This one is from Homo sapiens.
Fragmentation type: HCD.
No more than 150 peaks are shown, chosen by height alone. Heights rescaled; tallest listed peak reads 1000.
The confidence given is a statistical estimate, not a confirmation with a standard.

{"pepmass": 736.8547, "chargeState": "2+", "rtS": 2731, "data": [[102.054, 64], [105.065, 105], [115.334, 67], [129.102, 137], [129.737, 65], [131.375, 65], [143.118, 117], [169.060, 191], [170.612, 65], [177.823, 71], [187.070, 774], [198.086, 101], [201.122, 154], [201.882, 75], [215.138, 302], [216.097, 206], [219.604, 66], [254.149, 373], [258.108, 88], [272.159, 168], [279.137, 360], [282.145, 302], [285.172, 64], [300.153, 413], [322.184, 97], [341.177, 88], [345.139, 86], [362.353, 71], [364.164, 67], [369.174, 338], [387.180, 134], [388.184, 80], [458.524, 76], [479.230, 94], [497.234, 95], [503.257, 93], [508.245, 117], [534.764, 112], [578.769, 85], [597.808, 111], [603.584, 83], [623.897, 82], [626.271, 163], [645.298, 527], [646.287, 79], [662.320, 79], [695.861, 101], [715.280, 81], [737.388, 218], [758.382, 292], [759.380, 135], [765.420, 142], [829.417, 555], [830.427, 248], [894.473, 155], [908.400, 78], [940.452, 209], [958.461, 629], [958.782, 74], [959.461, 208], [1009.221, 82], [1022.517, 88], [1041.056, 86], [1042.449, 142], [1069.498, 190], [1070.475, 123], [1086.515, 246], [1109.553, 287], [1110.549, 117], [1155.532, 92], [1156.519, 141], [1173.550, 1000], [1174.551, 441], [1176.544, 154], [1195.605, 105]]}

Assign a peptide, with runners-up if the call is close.
EGISQEALHTQM[+15.9949]L
Confidence: 99%
Runners-up: -

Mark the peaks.
y2 +M[+15.9949]L = 279.14; y4 +TQ = 508.25; y5 +H = 645.30; y6 +L = 758.38; y7 +A = 829.42; y8 +E = 958.46; y9 +Q = 1086.52; y10 +S = 1173.55; b2 +EG = 187.07; b3 +I = 300.15; b4 +S = 387.18; y2-CH4SO = 215.14; y7-CH4SO = 765.42; y8-H2O = 940.45; y9-CH4SO = 1022.52; y9-NH3 = 1069.50; y9-H2O++ = 534.76; y10-CH4SO = 1109.55; y10-H2O = 1155.53; y10-NH3 = 1156.52; y10-NH3++ = 578.77; b2-H2O = 169.06; b3-H2O = 282.15; b4-H2O = 369.17; b5-H2O = 497.23; b6-H2O = 626.27; b11-H2O = 1176.54; a1 = 102.05; a3 = 272.16; int(SQ-H2O) = 198.09; int(IS) = 201.12; int(SQ) = 216.10; int(QE) = 258.11; int(ALH) = 322.18; int(SQE) = 345.14; y6 isotope = 759.38; y7 isotope = 830.43; y8 isotope = 959.46; y10-CH4SO isotope = 1110.55; y10 isotope = 1174.55

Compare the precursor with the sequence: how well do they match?
A theoretical m/z of 736.8561 puts the error at -1.9 ppm.